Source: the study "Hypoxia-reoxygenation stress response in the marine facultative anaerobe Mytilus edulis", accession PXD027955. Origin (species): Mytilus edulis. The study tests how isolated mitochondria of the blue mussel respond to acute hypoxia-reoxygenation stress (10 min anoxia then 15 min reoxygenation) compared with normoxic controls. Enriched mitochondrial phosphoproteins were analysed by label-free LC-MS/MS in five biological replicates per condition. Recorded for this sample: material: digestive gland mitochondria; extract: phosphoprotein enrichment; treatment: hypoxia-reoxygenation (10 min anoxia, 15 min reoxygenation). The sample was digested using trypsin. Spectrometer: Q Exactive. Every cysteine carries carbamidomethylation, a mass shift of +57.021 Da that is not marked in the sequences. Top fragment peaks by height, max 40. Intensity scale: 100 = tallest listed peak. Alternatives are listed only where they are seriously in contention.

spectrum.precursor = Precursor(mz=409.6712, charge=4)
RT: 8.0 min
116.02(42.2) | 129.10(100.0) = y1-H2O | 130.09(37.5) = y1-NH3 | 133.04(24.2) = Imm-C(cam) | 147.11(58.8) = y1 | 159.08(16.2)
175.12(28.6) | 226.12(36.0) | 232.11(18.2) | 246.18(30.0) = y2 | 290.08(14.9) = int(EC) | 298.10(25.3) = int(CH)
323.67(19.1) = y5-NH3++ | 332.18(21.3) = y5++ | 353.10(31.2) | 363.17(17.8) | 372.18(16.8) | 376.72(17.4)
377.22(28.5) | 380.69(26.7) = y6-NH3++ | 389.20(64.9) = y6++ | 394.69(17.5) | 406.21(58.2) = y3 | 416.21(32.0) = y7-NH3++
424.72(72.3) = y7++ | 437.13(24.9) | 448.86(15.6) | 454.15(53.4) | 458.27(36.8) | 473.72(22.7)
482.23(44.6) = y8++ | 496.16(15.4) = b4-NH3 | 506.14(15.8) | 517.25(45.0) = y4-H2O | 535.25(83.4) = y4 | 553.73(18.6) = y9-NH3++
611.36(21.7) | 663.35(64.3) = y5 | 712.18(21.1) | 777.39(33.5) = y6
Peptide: NCHTCDANKECVK [99%]
Modified residues: only the fixed ones; Molecular formula: C62H102N22O24S3; Monoisotopic mass: 1634.6599 Da; Explained intensity: 65%; Bonds covered: 8 of 12